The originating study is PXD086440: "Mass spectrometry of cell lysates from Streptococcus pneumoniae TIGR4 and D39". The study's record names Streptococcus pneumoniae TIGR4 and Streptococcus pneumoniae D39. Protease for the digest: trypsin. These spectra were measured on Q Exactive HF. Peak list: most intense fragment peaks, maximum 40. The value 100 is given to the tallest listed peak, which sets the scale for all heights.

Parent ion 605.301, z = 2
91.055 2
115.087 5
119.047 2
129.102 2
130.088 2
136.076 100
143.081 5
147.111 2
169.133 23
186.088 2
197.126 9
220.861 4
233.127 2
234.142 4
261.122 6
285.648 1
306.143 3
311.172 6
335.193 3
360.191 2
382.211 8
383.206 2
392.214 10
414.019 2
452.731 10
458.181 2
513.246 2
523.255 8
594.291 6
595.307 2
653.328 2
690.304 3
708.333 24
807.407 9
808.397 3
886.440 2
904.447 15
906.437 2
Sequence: AAYPVNAMGTSK 0.99
Modified residues: none; Molecular formula: C52H84N14O17S; Monoisotopic mass: 1208.5860 Da; Explained intensity: 88%; Protein: UDP-glucose 4-epimerase (cap4J, A0A0H2UNF8); Residues: 135-146
Peak annotations: 147.111 (y1), 234.142 (y2), 335.193 (y3), 392.214 (y4), 523.255 (y5), 594.291 (y6), 708.333 (y7), 807.407 (y8), 904.447 (y9), 452.731 (y9^2), 143.081 (b2), 306.143 (b3), 129.102 (y1-H2O), 130.088 (y1-NH3), 886.440 (y9-H2O), 115.087 (a2), 169.133 (internal PV-CO), 186.088 (internal NA), 197.126 (internal PV), 233.127 (internal YP-CO), 261.122 (internal YP), 311.172 (internal PVN), 360.191 (internal YPV), 513.246 (internal PVNAM), 136.076 (imm Y)